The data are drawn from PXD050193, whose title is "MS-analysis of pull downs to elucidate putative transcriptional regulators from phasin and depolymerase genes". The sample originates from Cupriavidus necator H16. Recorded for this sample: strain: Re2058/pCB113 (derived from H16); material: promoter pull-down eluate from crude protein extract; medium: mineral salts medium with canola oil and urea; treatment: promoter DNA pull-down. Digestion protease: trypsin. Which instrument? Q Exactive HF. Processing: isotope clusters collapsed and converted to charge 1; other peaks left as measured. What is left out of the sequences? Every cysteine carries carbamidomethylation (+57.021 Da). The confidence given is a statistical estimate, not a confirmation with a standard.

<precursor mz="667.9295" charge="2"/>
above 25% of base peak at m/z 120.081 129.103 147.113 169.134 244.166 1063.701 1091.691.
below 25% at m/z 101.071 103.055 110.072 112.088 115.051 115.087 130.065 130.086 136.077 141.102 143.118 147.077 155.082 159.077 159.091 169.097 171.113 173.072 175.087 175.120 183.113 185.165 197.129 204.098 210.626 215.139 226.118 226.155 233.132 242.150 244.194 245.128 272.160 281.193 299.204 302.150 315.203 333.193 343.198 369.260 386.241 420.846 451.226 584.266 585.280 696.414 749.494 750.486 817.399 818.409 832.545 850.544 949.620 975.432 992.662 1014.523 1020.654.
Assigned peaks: 112.088 imm R-NH3, 129.103 y1-H2O, 130.086 y1-NH3, 147.113 y1, 185.165 a2, 226.155 y2-H2O, 242.150 int(VAA), 244.166 y2, 272.160 int(TVA), 315.203 y3, 343.198 int(TVAA), 369.260 b3, 386.241 y4, 749.494 b7, 832.545 b8-H2O, 850.544 b8, 949.620 b9, 992.662 a10, 1020.654 b10, 1063.701 a11, 1091.691 b11
Top hit: VLRPALVTVAAPK
Reliability: high
Mods: none
Calculated mass: 1333.8446 Da
Precursor error: -0.1 ppm
Backbone bonds with an ion: 7 of 12
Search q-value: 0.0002
Protein: Protein GrpE (grpE, Q0KCJ3)
Protein positions: 174-186
Measured neutral mass: 1333.844 Da
Stretches of unproven order: V1-R3, P4-V7